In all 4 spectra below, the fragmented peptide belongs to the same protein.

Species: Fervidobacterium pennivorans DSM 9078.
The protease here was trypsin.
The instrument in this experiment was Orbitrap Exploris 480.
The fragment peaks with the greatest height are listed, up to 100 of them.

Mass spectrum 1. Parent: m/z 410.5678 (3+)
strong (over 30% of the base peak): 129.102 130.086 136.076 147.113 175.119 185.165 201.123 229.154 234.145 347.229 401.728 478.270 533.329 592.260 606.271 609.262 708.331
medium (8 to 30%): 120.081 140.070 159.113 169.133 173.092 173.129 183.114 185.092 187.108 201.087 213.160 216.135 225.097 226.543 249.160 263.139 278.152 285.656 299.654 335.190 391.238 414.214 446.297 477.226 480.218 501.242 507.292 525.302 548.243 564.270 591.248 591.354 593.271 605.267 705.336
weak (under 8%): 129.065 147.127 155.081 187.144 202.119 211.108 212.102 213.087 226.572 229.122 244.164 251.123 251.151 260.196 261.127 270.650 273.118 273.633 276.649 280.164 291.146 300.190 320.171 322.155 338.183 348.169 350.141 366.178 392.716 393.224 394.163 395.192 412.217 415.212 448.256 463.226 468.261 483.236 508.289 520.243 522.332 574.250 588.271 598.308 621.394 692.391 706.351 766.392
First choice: YIHSPVSVISK 99%
Ions assigned:
mz,ion
129.10,y1-H2O
130.09,y1-NH3
136.08,Y immonium
147.11,y1
216.14,y2-H2O
234.15,y2
249.16,a2
299.65,b5(2+)
300.19,internal SVI
320.17,internal IHS-H2O
338.18,internal IHS
347.23,y3
414.21,b3
446.30,y4
483.24,b4-H2O
501.24,b4
525.30,y10-NH3(2+)
533.33,y5
766.39,b7-H2O

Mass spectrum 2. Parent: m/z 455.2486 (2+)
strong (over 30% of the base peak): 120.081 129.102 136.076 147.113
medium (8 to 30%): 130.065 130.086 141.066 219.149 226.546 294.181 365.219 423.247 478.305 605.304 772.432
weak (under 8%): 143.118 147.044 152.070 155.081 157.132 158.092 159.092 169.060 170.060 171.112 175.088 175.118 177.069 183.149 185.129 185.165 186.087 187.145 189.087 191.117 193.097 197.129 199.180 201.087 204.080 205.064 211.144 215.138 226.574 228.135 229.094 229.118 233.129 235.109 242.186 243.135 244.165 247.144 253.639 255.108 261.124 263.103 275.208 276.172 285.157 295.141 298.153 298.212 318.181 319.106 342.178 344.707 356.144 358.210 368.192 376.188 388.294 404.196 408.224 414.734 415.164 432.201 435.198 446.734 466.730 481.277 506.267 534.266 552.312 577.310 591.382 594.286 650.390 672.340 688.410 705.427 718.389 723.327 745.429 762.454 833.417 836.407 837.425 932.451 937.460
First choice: M[+15.9949]GNLIAFK 99%
Ions assigned:
mz,ion
120.08,F immonium
129.10,y1-H2O
130.09,y1-NH3
141.07,b2-CH4SO
147.11,y1
177.07,a2
205.06,b2
255.11,b3-CH4SO
276.17,y2-H2O
285.16,internal GNL
294.18,y2
298.21,internal LIA
319.11,b3
344.71,y6-NH3(2+)
365.22,y3
368.19,b4-CH4SO
415.16,b4-NH3
423.25,precursor-CH4SO(2+)
446.73,precursor-NH3(2+)
478.31,y4
481.28,b5-CH4SO
552.31,b6-CH4SO
591.38,y5
688.41,y6-NH3
705.43,y6
745.43,y7-NH3
762.45,y7
Apparently also in the isolation window: IAELTLEMC[+57.0215]KR (3+), giving y1 175.12, b2 185.13, y4 594.29, y5 723.33, y6 836.41, y7 937.46

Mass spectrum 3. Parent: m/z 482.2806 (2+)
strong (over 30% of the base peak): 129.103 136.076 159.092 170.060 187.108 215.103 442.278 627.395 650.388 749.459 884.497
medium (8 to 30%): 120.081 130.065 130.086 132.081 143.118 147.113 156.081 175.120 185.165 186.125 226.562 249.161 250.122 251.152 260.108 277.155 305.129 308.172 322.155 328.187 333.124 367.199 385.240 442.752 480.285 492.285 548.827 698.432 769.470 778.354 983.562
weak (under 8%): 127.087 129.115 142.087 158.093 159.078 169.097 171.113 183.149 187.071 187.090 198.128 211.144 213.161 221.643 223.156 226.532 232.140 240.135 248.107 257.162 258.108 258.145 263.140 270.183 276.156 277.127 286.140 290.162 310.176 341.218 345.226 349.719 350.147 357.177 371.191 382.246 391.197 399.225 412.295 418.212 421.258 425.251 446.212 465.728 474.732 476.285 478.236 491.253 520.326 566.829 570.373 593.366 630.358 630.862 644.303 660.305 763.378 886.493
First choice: DVVGIIGYK 99%
Ions assigned:
mz,ion
129.10,y1-H2O
130.09,y1-NH3
136.08,Y immonium
147.11,y1
187.11,a2
215.10,b2
270.18,internal VGI
310.18,y2
341.22,internal GIIG
367.20,y3
371.19,b4
480.29,y4
593.37,y5
650.39,y6
749.46,y7
Apparently also in the isolation window: WYLVDAAGKPLGR (3+), giving y1 175.12, y2 232.14, y3 345.23, y4 442.28, y5 570.37, y6 627.40, y7 698.43, y8 769.47, y9 884.50, y10 983.56

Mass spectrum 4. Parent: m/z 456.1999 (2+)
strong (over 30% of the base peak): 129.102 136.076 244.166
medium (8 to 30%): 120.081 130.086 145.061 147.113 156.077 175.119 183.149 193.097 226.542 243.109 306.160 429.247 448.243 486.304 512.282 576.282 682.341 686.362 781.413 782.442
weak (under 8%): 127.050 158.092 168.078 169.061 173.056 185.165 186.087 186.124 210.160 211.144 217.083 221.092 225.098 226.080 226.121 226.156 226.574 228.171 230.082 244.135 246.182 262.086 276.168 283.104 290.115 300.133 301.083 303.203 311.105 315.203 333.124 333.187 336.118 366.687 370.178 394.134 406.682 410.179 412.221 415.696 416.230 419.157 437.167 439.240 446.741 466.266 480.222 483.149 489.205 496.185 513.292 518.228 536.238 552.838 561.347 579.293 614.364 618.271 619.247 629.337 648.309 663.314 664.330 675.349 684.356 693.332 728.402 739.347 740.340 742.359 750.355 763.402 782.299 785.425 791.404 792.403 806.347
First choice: DGYM[+15.9949]NAPK 99%
Ions assigned:
mz,ion
129.10,y1-H2O
130.09,y1-NH3
136.08,Y immonium
145.06,a2
147.11,y1
173.06,b2
226.16,y2-H2O
244.17,y2
315.20,y3
333.12,internal M[+15.9949]NA
336.12,b3
370.18,y6(2+)
412.22,y4-NH3
419.16,b4-CH4SO
429.25,y4
496.19,internal YM[+15.9949]NA
512.28,y5-CH4SO
576.28,y5
675.35,y6-CH4SO
739.35,y6
Apparently also in the isolation window: KVSEYGVK (2+), giving b2 228.17, y2 246.18, y3 303.20, y4 466.27, b6 664.33, y6 682.34, b7 763.40, y7 781.41

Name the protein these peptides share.
Peptidase family protein (Ferpe_1344, H9UD28).

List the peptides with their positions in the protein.
MGNLIAFK (41-48), DVVGIIGYK (102-110), DGYMNAPK (117-124), YIHSPVSVISK (306-316).

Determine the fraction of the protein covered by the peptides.
Covered: 36 of 335 residues = 11%.